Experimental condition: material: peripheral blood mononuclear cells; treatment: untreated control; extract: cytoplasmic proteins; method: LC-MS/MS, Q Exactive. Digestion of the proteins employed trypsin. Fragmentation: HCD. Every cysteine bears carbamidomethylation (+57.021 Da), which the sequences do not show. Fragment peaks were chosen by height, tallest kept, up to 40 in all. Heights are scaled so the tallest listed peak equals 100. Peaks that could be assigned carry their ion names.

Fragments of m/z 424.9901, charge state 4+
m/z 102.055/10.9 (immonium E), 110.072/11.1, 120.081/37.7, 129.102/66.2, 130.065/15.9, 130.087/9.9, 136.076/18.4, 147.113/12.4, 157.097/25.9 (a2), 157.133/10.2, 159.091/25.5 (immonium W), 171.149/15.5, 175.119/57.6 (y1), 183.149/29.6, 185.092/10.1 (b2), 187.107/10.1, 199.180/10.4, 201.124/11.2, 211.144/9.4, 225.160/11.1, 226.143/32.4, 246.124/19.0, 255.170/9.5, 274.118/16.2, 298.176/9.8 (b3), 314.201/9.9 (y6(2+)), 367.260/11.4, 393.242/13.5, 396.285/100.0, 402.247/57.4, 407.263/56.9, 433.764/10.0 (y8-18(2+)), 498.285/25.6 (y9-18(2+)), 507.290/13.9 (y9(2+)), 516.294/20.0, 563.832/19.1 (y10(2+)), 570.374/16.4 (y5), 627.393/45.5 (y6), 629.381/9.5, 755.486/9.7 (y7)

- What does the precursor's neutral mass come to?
  The calculation (m/z − 1.00728) × 4 returns 1695.931 Da.

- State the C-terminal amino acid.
  It is arginine (R).

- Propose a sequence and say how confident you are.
  SPLSWIEEKGPGLKR
Assignment confidence: 99%

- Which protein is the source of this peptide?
  Biliverdin reductase A (BLVRA, P53004), residues 211 to 225.

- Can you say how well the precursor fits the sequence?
  Since the calculated m/z is 424.9900, the error works out to +0.3 ppm.

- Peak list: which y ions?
  y1, y5, y6, y7, y9 and y10.